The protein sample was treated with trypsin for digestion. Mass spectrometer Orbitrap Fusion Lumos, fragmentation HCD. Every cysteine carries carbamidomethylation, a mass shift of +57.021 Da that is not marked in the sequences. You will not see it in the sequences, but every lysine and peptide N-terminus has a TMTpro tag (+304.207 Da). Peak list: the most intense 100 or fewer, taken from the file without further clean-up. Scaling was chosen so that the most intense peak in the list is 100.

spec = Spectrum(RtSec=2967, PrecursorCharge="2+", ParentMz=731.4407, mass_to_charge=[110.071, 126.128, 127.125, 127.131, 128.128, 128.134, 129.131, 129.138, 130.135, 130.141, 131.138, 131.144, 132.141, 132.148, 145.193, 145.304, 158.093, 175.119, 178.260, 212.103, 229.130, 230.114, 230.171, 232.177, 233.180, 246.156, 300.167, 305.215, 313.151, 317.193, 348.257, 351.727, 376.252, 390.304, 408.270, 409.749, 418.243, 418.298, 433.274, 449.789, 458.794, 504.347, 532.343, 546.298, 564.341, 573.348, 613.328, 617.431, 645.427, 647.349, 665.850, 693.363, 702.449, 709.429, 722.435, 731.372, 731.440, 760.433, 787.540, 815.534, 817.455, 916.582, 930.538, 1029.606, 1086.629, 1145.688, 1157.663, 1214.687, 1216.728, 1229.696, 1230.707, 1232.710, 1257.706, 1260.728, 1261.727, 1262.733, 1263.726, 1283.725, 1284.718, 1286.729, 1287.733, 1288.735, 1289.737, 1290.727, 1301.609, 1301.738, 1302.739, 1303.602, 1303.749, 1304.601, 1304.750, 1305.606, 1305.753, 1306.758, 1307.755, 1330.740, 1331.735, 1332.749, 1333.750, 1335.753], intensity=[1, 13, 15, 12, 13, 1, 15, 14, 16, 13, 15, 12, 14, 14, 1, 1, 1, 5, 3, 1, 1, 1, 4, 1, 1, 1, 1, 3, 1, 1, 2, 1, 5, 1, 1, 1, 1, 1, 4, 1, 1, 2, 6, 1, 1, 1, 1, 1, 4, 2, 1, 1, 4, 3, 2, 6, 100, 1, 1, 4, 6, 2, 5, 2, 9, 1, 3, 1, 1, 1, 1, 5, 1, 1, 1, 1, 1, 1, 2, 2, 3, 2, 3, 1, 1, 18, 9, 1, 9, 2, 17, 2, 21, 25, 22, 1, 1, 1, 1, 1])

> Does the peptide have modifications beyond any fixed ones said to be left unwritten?
Nope.

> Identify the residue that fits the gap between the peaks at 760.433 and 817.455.
Observed difference: 57.022. Matching residue: glycine (G). Residue mass: 57.021.

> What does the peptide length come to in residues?
The peptide is 12 residues long.

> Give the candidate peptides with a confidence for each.
AGVIGLTQTAAR - near certain, 99%

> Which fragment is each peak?
731.440: precursor^2+, 130.135: reporter, 129.131: reporter, 127.125: reporter, 131.138: reporter, 132.141: reporter, 129.138: reporter, 132.148: reporter, 128.128: reporter, 126.128: reporter, 130.141: reporter, 131.144: reporter, 127.131: reporter, 1086.629: y(11), 532.343: b(3), 817.455: y(8), 930.538: y(9), 376.252: b(1), 175.119: y(1), 645.427: b(4), 702.449: b(5), 433.274: b(2), 815.534: b(6), 305.215: cleaved tag, 504.347: a(3), 916.582: b(7), 722.435: precursor-H2O^2+, 348.257: a(1), 1029.606: y(10), 647.349: y(6), 229.130: y(2)-NH3, 317.193: y(3), 418.243: y(4), 158.093: y(1)-NH3, 128.134: reporter, 300.167: y(3)-NH3, 546.298: y(5), 787.540: a(6), 1145.688: b(9), 760.433: y(7), 1216.728: b(10), 246.156: y(2), 617.431: a(4)

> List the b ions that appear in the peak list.
b1, b2, b3, b4, b5, b6, b7, b9 and b10.

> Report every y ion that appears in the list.
y1, y2, y3, y4, y5, y6, y7, y8, y9, y10 and y11.

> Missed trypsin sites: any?
Count: 0.